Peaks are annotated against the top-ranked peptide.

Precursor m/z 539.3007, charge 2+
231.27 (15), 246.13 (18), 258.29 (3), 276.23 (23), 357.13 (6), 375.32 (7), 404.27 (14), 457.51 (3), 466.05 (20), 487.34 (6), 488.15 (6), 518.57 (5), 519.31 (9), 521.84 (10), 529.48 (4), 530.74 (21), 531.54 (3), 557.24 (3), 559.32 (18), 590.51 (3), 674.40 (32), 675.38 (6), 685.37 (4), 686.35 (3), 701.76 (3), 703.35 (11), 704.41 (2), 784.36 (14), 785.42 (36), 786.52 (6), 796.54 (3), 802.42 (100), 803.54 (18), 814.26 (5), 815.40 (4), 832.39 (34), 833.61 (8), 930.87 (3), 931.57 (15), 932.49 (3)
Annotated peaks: 246.13 y2, 258.29 b2-H2O, 276.23 b2, 357.13 y3-H2O, 375.32 y3, 404.27 b3, 466.05 y8²⁺, 519.31 b4, 559.32 y5, 674.40 y6, 685.37 b6-H2O, 703.35 b6, 704.41 b6 13C, 784.36 y7-H2O, 785.42 y7-NH3, 786.52 y7-NH3 13C, 802.42 y7, 803.54 y7 13C, 832.39 b7, 931.57 b8, 932.49 b8 13C
Likeliest peptide: FKQDAIEVK
Estimated confidence: confident
Runners-up: none
Modified residues: none
Formula: C49H80N12O15
Calculated mass: 1076.5866 Da
Precursor error: +0.2 ppm
Intensity explained: 78%
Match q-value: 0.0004
Source protein: Glyceraldehyde-3-phosphate dehydrogenase (gap, A0A5D0WNV3)
Residues: 54-62

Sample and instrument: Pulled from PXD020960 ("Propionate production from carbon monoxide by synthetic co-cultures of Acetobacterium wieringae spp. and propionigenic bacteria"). Species in the dataset: Acetobacterium wieringae and Anaerotignum neopropionicum DSM 3847. Sample details: strain: Acetobacterium wieringae strain JM + Anaerotignum neopropionicum DSM 3847; material: cell pellet; treatment: carbon monoxide with 20 mM acetate; medium: basal medium with 1 mM formate, 0.1 g/L yeast extract, 20 mM acetate, CO/N2/CO2 (50:30:20) headspace; time: day 4; extract: SDS lysate, in-gel trypsin digest; fraction: gel slice 2. Proteins were cut into peptides with trypsin. For these measurements the instrument was LTQ Orbitrap and fragmentation was done by CID. Fragment masses are of low resolution, good to about 0.5 m/z.